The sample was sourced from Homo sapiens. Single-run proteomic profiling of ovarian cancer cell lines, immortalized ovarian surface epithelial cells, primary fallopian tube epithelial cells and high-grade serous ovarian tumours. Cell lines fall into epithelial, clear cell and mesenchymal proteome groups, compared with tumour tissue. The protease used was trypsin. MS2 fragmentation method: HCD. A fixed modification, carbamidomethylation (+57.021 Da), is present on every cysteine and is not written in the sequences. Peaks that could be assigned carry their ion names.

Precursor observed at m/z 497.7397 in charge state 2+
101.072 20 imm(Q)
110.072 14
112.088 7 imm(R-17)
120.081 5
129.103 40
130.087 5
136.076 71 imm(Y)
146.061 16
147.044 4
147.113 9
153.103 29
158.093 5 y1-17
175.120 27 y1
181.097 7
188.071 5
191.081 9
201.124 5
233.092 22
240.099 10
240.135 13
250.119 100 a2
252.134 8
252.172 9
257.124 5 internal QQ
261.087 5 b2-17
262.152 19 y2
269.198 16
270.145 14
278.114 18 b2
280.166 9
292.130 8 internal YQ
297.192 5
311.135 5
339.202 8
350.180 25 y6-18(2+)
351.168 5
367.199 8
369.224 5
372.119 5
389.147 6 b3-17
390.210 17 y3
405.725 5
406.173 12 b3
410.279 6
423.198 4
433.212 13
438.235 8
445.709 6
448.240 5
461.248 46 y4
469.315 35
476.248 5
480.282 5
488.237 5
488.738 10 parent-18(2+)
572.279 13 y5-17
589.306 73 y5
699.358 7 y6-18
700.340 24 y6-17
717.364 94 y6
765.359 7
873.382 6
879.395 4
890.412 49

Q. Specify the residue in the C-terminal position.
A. Arginine, R.

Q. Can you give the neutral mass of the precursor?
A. In daltons, 993.465, from (m/z − 1.00728) × 2.

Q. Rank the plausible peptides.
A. NYQQAQSR
Assignment confidence: 0.99

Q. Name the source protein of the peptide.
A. Growth factor receptor-bound protein 7 (GRB7, Q14451), residues 345 to 352.

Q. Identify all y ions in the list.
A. y1, y2, y3, y4, y5 and y6.

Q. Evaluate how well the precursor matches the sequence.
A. theoretical_mz=497.7387; error=+2.0 ppm.

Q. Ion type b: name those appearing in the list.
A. b2 and b3.